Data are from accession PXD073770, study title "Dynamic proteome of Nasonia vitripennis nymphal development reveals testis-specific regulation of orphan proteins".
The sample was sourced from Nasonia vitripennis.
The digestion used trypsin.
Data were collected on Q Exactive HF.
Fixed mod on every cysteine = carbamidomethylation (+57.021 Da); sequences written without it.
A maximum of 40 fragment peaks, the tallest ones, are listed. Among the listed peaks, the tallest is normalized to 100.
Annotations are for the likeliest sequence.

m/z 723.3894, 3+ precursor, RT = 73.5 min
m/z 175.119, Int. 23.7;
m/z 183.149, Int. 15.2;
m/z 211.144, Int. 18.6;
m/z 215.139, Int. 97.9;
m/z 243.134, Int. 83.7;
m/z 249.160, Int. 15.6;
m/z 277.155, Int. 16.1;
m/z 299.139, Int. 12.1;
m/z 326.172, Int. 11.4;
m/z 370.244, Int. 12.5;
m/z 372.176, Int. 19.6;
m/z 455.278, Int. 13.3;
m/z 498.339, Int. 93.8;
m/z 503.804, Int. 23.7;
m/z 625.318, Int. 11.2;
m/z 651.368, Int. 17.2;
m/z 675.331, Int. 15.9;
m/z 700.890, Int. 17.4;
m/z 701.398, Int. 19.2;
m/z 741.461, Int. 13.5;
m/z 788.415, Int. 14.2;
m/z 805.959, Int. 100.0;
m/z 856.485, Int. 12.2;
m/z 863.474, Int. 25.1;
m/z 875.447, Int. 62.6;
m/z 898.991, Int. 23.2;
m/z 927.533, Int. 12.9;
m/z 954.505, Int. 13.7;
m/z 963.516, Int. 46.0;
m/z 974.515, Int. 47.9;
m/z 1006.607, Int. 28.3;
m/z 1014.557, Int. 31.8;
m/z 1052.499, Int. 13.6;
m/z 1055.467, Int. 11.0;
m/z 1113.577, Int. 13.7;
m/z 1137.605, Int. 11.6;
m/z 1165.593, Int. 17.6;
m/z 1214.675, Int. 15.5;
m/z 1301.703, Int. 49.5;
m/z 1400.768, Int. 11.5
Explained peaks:
y1 +R	175.119
y4 +PIL	498.339
y6 +KD	741.461
y7 +D	856.485
y8 +A	927.533
y9 +S	1014.557
y11 +SL	1214.675
y12 +S	1301.703
y13 +V	1400.768
y13^2	700.890
y15^2 +PL	805.959
y16^2 +D	863.474
y17^2 +A	898.991
y18^2 +E	963.516
b2 +LE	243.134
b3 +E	372.176
y18-H2O^2	954.505
a2	215.139
int PL-CO	183.149
int PL	211.144
int DPL	326.172
y13^2+i	701.398
Top hit: LEEADPLVSSLSADKDPILR
Estimated probability: 0.99
Calculated monoisotopic mass: 2167.1372 Da
Bonds covered: 13 of 19
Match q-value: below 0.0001
Order not fixed by the main ion series: L1-E2, P6-L7, S10-L11, K15-D16, P17-L19